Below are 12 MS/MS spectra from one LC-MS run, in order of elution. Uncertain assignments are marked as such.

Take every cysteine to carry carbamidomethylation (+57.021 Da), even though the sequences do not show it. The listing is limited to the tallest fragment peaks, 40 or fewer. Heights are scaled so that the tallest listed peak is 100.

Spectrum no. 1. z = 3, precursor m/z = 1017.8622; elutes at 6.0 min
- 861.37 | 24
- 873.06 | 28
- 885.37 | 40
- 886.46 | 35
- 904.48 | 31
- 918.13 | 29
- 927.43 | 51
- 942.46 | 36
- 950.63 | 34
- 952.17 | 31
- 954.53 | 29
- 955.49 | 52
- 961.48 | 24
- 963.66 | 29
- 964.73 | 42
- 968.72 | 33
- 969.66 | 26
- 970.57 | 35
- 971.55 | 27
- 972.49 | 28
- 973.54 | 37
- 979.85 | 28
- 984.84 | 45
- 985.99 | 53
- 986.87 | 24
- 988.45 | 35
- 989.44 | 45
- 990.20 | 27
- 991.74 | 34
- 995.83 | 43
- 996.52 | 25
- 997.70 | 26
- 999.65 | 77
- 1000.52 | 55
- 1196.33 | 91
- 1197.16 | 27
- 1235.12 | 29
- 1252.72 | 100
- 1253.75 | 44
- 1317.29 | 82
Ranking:
* SPSFQLESLYEAIQ(deam)LSLKNDQNSGLIR [0.20]
* SPSFQLESLYEAIQLSLKN(deam)DQNSGLIR [0.15]
* SPSFQLESLYEAIQLSLKNDQ(deam)NSGLIR [0.15]
* SPSFQ(deam)LESLYEAIQLSLKNDQNSGLIR [0.10]
Assigned peaks for the first candidate: 950.63 y17++ | 954.53 b17++ | 961.48 a9 | 972.49 b9-NH3 | 989.44 b9 | 1317.29 y23++

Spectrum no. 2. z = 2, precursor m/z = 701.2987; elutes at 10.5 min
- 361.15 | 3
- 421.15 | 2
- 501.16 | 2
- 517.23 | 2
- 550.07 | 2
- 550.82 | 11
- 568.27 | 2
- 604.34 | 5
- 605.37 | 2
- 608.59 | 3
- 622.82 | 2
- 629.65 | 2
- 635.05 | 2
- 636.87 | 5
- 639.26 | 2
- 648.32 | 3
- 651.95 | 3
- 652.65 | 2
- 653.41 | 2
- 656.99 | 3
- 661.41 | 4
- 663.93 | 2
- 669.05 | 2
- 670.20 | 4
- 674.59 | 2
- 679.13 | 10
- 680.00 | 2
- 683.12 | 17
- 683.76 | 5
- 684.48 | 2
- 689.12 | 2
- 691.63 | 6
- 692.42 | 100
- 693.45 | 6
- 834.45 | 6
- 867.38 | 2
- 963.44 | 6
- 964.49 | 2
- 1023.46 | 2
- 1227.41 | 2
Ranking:
* EGDHEETSGVGER [0.99]
PTMs: none | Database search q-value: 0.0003 | Cleavage: one end was not made by the enzyme | Order taken from the database: G2-D3, E6-T7, G9-V10, G11-R13
Assigned peaks: 361.15 y3 | 421.15 b4-H2O | 517.23 y5 | 550.82 y10++ | 568.27 b5 | 604.34 y6 | 605.37 y6 isotope | 636.87 y12++ | 679.13 b6-H2O | 680.00 b6-H2O isotope | 692.42 precursor-H2O++ | 834.45 y8 | 963.44 y9 | 964.49 y9 isotope | 1023.46 b10-H2O

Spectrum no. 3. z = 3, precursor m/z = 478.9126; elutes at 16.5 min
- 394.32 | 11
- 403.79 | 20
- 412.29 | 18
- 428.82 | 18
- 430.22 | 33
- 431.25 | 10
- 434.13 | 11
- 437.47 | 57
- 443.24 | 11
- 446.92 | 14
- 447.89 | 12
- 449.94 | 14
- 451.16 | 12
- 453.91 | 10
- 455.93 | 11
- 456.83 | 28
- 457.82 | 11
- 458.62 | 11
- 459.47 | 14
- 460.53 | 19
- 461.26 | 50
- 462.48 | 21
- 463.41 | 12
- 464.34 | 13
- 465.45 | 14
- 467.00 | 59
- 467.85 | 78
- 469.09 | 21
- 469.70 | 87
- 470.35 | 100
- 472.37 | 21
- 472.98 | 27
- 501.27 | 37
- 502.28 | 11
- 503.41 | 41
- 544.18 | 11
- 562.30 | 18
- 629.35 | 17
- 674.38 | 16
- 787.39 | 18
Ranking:
* HVHSTPFQAGTPR [0.90]
PTMs: none | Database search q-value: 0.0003 | Cleavage: one end was not made by the enzyme | Order taken from the database: H1-S4, P6-F7, G10-R13
Assigned peaks: 403.79 b7++ | 412.29 y4-H2O | 430.22 y4 | 431.25 y4 isotope | 437.47 y8++ | 443.24 b4-H2O | 461.26 b4 | 467.85 b8++ | 501.27 y5 | 502.28 y5 isotope | 503.41 b9++ | 562.30 b5 | 629.35 y6

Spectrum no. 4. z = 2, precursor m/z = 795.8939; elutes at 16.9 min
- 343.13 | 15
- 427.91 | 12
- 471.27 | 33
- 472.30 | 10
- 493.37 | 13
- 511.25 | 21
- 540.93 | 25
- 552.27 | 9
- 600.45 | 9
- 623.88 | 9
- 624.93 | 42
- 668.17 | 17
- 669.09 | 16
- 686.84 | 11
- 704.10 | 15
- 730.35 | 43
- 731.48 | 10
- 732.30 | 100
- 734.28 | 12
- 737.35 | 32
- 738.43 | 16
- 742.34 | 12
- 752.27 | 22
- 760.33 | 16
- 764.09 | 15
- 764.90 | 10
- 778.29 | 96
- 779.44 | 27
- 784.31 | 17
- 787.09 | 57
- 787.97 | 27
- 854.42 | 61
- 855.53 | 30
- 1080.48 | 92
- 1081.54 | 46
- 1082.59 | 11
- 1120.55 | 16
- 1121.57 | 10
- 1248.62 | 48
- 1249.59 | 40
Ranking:
* PSASPAPEPSAQPQAR [0.90]
PTMs: none | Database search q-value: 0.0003 | Cleavage: one end was not made by the enzyme | Order taken from the database: P1-S2, A3-S4, P5-A6, P7-E8, P9-Q12, P13-R16
Assigned peaks: 343.13 b4 | 427.91 y8++ | 471.27 y4 | 472.30 y4 isotope | 493.37 b6-H2O | 511.25 b6 | 540.93 y10++ | 624.93 y12++ | 704.10 y14++ | 737.35 b8 | 738.43 b8 isotope | 787.09 precursor-H2O++ | 854.42 y8 | 855.53 y8 isotope | 1080.48 y10 | 1081.54 y10 isotope | 1120.55 b12 | 1121.57 b12 isotope | 1248.62 y12 | 1249.59 y12 isotope

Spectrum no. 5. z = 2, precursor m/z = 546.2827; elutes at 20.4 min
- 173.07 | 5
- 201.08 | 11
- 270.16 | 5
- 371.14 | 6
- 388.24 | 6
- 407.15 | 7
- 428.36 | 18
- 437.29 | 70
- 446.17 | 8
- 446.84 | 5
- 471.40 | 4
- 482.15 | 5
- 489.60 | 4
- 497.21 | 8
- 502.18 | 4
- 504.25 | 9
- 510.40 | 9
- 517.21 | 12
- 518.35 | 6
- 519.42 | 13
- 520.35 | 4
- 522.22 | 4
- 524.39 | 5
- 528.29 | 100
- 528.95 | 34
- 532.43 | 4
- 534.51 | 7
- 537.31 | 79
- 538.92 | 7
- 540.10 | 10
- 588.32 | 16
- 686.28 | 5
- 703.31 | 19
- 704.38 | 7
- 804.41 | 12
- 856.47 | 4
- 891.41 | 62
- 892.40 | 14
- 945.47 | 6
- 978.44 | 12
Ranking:
* LSSTDAEQLK [0.99]
PTMs: none | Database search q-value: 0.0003 | Cleavage: one end was not made by the enzyme | Order taken from the database: Q8-L9
Assigned peaks: 173.07 a2 | 201.08 b2 | 270.16 b3-H2O | 371.14 b4-H2O | 388.24 y3 | 437.29 y8-H2O++ | 446.17 y8++ | 504.25 b5 | 517.21 y4 | 537.31 precursor-H2O++ | 588.32 y5 | 703.31 y6 | 804.41 y7 | 891.41 y8 | 892.40 y8 isotope | 945.47 b9 | 978.44 y9

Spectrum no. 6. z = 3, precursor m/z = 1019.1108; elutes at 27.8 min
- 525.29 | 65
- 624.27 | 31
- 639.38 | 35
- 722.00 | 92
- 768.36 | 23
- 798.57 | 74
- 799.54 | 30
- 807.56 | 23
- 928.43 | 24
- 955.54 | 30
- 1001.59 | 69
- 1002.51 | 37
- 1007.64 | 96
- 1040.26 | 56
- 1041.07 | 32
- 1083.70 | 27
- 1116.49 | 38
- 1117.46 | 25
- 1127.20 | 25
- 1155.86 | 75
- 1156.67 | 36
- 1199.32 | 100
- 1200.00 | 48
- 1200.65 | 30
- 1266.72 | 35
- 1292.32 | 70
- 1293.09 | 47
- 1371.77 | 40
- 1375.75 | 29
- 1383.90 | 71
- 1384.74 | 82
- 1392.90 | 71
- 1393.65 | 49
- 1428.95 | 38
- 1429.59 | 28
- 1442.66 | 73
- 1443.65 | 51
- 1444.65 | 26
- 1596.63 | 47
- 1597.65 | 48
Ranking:
* QADGTWSGSSPHCIEPTQTSCENPGVPR [0.99]
PTMs: only the fixed ones | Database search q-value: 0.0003 | Cleavage: one end was not made by the enzyme | Order taken from the database: Q1-A2, D3-T5, P11-E15, P16-Q18, T19-S20, P24-V26, P27-R28
Assigned peaks: 525.29 y5 | 639.38 y6 | 768.36 y7 | 807.56 b15++ | 928.43 y8 | 1040.26 y18++ | 1083.70 y19++ | 1116.49 y10 | 1117.46 y10 isotope | 1127.20 y20++ | 1155.86 y21++ | 1199.32 y22++ | 1200.00 b22-H2O++ | 1292.32 y23++ | 1392.90 b26++ | 1428.95 y26++ | 1442.66 y13 | 1443.65 y13 isotope

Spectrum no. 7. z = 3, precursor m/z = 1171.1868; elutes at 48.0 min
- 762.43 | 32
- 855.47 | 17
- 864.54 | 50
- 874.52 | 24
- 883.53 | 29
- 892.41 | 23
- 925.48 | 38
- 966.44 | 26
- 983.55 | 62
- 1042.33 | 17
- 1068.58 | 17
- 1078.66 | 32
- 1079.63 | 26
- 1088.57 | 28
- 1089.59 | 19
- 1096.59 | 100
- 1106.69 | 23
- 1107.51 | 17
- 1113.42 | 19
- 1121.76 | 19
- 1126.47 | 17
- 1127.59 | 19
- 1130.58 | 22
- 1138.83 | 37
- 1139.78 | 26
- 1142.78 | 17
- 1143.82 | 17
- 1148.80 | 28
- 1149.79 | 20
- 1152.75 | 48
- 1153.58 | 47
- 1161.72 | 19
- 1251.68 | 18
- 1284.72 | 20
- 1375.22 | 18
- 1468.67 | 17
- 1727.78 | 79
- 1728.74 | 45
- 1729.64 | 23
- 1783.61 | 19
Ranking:
* TASQHCGSEM(ox)DYLSSLPYSEYYYPIYEIK via the M+1 peak [0.60]
Assigned peaks: 762.43 y6 | 864.54 y13++ | 883.53 b16-H2O++ | 892.41 b16++ | 925.48 y7 | 1088.57 y8 | 1089.59 y8 isotope | 1130.58 b20++ | 1251.68 y9 | 1284.72 b22-H2O++ | 1375.22 b23++ | 1468.67 a13 | 1727.78 y13 | 1728.74 y13 isotope | 1783.61 b16

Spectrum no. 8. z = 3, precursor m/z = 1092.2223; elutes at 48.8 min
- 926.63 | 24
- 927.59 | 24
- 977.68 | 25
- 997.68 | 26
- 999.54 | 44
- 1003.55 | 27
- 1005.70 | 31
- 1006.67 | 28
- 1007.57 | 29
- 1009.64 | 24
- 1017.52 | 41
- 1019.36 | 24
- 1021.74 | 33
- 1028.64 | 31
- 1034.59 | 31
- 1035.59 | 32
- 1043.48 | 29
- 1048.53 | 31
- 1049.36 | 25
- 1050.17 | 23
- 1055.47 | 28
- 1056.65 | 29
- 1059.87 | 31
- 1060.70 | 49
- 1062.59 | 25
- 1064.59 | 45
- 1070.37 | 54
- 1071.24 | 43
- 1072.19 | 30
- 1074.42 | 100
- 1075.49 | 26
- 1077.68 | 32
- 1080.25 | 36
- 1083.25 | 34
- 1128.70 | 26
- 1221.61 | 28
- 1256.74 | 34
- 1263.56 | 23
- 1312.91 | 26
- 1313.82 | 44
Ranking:
* HLLHLPGLGAPVEVVDM(ox)GGTEDWALCQTLK via the M+2 peak [0.60]
Assigned peaks: 926.63 b18++ | 1005.70 b20++ | 1009.64 b10 | 1019.36 y8 | 1034.59 y18++ | 1070.37 b21++ | 1263.56 y10 | 1312.91 b25++

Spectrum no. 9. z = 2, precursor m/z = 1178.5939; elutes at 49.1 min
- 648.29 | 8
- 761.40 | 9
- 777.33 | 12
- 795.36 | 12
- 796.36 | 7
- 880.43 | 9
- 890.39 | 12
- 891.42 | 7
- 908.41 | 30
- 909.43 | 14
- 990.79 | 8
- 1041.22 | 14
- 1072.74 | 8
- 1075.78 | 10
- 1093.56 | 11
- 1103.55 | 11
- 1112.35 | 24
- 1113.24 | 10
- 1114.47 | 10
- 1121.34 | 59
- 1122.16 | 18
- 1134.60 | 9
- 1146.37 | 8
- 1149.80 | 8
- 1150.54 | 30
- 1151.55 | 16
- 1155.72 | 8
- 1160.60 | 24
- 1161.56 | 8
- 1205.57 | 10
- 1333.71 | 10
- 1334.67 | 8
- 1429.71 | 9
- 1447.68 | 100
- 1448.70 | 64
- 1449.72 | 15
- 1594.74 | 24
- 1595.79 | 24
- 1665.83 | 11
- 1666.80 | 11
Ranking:
* IPGTSAYAFPSLGPVALAEHTCP [0.90]
PTMs: only the fixed ones | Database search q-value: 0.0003 | Cleavage: one end was not made by the enzyme | Order taken from the database: I1-Y7, P10-L12, G13-T21, C22-P23
Assigned peaks: 761.40 b8 | 880.43 a9 | 890.39 b9-H2O | 908.41 b9 | 909.43 b9 isotope | 1041.22 b21++ | 1151.55 y11 | 1205.57 b12 | 1333.71 y13-H2O | 1334.67 y13-H2O isotope | 1448.70 y14 | 1449.72 y14 isotope | 1595.79 y15 | 1666.80 y16

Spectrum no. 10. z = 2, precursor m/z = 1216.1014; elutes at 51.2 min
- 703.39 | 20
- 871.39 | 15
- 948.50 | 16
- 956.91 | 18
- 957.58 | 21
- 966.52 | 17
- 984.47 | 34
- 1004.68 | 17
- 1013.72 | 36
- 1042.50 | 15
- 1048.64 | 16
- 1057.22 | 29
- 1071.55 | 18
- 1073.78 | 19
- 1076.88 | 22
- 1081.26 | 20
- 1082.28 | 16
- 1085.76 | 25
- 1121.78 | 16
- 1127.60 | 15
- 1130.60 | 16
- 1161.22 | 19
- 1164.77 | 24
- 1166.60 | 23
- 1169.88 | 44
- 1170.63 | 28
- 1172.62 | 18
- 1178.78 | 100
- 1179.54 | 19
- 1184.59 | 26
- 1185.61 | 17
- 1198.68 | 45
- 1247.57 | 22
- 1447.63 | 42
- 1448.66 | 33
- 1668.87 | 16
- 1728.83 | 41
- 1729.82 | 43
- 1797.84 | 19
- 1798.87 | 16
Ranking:
* TALSSQDPALSLKENLEDISGWG [0.99]
PTMs: none | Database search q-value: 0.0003 | Cleavage: one end was not made by the enzyme | Order taken from the database: T1-L3, S4-D7, P8-A9, K13-L16
Assigned peaks: 703.39 b7 | 871.39 b9 | 956.91 b18++ | 966.52 b10-H2O | 984.47 b10 | 1013.72 b19++ | 1057.22 b20++ | 1071.55 b11 | 1073.78 y20++ | 1085.76 b21++ | 1166.60 b12-H2O | 1178.78 b22++ | 1184.59 b12 | 1185.61 b12 isotope | 1247.57 y11 | 1447.63 y13 | 1448.66 y13 isotope | 1668.87 b16 | 1728.83 y16 | 1729.82 y16 isotope | 1797.84 b17 | 1798.87 b17 isotope

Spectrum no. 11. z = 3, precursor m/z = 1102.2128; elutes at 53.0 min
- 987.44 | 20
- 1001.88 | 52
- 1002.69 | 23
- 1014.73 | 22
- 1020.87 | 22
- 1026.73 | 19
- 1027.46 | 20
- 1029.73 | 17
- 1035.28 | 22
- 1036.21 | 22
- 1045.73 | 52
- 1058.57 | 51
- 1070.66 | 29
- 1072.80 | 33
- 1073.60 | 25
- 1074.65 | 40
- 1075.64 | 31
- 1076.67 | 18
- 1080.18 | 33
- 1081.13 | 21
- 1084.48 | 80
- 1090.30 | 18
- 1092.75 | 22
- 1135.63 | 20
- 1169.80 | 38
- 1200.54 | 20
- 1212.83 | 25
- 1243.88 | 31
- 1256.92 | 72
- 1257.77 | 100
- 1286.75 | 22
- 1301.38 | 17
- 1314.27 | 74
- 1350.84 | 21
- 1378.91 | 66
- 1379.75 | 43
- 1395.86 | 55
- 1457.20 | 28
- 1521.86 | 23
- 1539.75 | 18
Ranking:
* VYEGVGWNIQGVHTQ(deam)GYNNISLGFAFFGTK [0.35]
* VYEGVGWNIQGVHTQGYN(deam)NISLGFAFFGTK [0.25]
* VYEGVGWNIQGVHTQGYNN(deam)ISLGFAFFGTK [0.15]
* VYEGVGWNIQGVHTQGYNNISLGFAFFGTK via the M+1 peak [0.05]
Assigned peaks for the first candidate: 987.44 y9 | 1001.88 y18++ | 1074.65 y10 | 1075.64 y10 isotope | 1080.18 y20++ | 1200.54 y22++ | 1257.77 y23++ | 1350.84 y24++ | 1457.20 y27++ | 1521.86 y28++

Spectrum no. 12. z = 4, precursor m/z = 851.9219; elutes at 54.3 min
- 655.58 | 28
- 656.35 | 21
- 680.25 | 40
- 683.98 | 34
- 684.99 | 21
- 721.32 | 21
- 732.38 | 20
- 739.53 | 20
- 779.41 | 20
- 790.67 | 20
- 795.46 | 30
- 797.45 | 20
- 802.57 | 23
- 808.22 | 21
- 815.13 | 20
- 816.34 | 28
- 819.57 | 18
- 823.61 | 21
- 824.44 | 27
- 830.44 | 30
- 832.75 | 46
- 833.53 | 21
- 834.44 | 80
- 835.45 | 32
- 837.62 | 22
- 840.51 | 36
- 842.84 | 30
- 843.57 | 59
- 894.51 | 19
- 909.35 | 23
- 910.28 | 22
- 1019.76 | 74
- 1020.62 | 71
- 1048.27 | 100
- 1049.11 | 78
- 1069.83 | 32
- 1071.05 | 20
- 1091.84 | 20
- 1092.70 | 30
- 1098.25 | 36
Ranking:
* MGEHNLLNPGFVGPLVNIHTGDTFYFPNFR via the M+1 peak [0.80]
Assigned peaks: 655.58 b12++ | 680.25 y5 | 683.98 b13++ | 732.38 b14++ or y19+++ | 795.46 b7 | 832.75 y22+++ | 843.57 y6 | 909.35 b8 | 1019.76 y17++ | 1048.27 y18++

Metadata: Conditions of this sample: run type: standard; material: synthetic tryptic peptide pool. Spectra were recorded on Orbitrap Fusion ETD using CID fragmentation. Low-resolution MS/MS; allow 0.5 m/z on fragment masses. Sample: chemically synthesised peptides.